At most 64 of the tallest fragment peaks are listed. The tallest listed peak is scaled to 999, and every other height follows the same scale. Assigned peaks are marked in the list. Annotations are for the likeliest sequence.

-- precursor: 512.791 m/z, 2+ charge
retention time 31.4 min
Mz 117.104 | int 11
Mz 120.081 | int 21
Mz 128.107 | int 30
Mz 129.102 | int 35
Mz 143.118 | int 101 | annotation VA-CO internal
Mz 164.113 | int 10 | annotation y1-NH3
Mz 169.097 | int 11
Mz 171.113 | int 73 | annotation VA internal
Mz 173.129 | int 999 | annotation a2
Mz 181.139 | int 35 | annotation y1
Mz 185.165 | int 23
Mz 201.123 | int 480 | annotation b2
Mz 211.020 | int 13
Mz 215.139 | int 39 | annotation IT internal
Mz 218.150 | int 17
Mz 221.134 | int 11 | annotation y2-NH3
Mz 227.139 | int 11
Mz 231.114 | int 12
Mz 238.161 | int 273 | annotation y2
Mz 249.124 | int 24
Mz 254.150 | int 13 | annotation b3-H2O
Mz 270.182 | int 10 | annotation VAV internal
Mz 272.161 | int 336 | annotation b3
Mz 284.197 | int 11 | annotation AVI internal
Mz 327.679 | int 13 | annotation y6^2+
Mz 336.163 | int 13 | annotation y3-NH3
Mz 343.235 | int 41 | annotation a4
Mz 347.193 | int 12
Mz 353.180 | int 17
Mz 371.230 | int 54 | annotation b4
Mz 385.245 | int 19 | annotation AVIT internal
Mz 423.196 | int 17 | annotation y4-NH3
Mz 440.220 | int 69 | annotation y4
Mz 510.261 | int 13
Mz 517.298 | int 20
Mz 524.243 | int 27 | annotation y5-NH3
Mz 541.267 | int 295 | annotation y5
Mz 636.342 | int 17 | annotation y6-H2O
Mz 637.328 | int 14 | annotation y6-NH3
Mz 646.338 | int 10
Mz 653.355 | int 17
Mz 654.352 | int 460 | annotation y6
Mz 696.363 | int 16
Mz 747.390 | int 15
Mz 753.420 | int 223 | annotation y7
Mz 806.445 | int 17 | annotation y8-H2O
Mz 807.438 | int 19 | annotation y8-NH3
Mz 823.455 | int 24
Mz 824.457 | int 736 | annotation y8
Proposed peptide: TVAVITSDGR(+6) [secure, 99%]
Modifications: a heavy SILAC label on R10 | Theoretical neutral mass: 1023.5656 Da | Backbone bonds with an ion: 7 of 9 | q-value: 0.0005

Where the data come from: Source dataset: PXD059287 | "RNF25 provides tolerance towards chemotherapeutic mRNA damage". The analysed material came from Homo sapiens. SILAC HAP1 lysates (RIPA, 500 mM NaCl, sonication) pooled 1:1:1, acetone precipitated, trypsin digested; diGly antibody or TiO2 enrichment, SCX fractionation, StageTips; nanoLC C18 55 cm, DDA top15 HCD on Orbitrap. Sample details: strain: HAP1; material: cells; dose: 5 µM; time: 4 hours; extract: diGly (ubiquitin remnant) peptide enrichment. The digesting enzyme was trypsin. Spectra from Q Exactive Plus, fragmentation method HCD.